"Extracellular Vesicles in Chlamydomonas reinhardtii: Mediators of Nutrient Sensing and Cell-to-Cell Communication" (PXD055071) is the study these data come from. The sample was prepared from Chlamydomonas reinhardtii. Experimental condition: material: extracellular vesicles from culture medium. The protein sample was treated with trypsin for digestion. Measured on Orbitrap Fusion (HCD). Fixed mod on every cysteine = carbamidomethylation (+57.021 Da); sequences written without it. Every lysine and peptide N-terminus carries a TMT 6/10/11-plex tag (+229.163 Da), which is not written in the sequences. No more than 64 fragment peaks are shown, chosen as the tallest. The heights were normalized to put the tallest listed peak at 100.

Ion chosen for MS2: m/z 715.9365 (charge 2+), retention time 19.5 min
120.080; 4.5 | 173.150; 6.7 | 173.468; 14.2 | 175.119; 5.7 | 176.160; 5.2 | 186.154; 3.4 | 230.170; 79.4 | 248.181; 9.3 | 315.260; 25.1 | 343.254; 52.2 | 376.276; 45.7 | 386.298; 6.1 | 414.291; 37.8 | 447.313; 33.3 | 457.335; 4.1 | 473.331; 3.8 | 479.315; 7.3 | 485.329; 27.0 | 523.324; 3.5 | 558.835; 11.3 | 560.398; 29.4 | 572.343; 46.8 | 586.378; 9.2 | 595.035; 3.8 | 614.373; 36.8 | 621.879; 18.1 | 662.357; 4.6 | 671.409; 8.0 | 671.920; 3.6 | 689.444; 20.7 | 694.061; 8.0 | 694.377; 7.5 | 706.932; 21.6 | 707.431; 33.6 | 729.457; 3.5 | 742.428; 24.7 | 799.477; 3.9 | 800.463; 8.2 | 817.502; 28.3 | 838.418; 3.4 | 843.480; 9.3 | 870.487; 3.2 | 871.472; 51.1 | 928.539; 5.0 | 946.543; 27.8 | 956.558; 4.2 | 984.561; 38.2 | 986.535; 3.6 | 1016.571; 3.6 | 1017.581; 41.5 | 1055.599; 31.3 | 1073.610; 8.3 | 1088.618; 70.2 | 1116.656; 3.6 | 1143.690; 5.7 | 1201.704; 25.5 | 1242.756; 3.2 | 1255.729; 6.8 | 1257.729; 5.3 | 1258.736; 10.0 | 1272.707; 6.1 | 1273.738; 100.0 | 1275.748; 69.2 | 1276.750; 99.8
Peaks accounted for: y1 at 376.276 | y2 at 447.313 | y3 at 560.398 | y4 at 689.444 | y5 at 817.502 | y6 at 946.543 | y7 at 1017.581 | y8 at 1088.618 | b1 at 343.254 | b2 at 414.291 | b3 at 485.329 | b4 at 614.373 | b5 at 742.428 | b6 at 871.472 | b7 at 984.561 | b8 at 1055.599 | y5-NH3 at 800.463 | y6-H2O at 928.539 | a1 at 315.260 | a2 at 386.298 | a3 at 457.335 | a4 at 586.378 | a6 at 843.480 | a7 at 956.558 | precursor-H2O 2+ at 706.932 | precursor-NH3 2+ at 707.431 | cleaved tag at 230.170
Peptide: LAAEQELAK (very strong)
PTMs: only the fixed ones
Calculated monoisotopic mass: 1429.8546 Da
Precursor error: +2.7 ppm
Intensity explained: 60%
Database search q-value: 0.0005
From protein: Uncharacterized protein (CHLRE_06g275650v5, A8HVA6)
Position in protein: 471-479
Measured neutral mass: 1429.858 Da
Stretches of unproven order: none